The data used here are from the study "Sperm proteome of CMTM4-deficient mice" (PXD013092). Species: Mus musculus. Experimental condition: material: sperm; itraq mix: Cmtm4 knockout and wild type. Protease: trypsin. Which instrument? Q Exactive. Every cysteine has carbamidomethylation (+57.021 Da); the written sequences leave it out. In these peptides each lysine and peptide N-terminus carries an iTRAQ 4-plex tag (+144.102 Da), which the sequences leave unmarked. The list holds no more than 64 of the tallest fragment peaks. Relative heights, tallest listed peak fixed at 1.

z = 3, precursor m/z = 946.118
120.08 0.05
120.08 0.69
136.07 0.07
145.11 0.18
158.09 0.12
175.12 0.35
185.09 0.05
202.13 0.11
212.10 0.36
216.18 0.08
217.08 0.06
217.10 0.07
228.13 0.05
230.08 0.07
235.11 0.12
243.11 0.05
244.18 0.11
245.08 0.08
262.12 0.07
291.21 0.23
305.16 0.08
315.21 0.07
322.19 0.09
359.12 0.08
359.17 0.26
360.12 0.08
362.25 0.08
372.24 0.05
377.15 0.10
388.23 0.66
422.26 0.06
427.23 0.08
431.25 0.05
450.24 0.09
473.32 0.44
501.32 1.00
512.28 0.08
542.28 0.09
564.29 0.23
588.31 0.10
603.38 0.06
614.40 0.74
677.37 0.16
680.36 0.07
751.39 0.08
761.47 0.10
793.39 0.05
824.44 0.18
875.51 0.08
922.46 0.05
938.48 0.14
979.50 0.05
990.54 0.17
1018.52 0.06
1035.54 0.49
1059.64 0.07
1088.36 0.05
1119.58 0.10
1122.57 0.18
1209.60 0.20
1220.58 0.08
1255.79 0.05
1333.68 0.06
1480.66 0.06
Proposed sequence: VSGILFNDEMDDFSSPNFINQFR
Reliability: 0.99
Modified residues: only the fixed ones; Chemical formula: C124[13C]3H186N31[15N]O40S; Theoretical neutral mass: 2835.3296 Da; Intensity explained: 81%; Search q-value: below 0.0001; Precursor neutral mass: 2835.332 Da; Stretches of unproven order: S2-G3, M10-F13
Fragment annotation: {"immonium F": 120.08, "whole tag": 145.11, "y1-NH3": 158.09, "y1": 175.12, "SP internal": 185.09, "PN internal": 212.10, "a1": 216.18, "DE-CO internal": 217.08, "FS-H2O internal": 217.10, "IN internal": 228.13, "ND internal": 230.08, "FS internal": 235.11, "NQ internal": 243.11, "b1": 244.18, "DE internal": 245.08, "FN internal": 262.12, "y2-NH3": 305.16, "y2": 322.19, "NDE internal": 359.12, "PNF internal": 359.17, "FND internal": 377.15, "b3": 388.23, "y3": 450.24, "a4": 473.32, "b4": 501.32, "y4": 564.29, "b5": 614.40, "y5": 677.37, "b6": 761.47, "y6": 824.44, "b7": 875.51, "y7": 938.48, "b8": 990.54, "y8-NH3": 1018.52, "y8": 1035.54, "b9": 1119.58, "y9": 1122.57, "y10": 1209.60}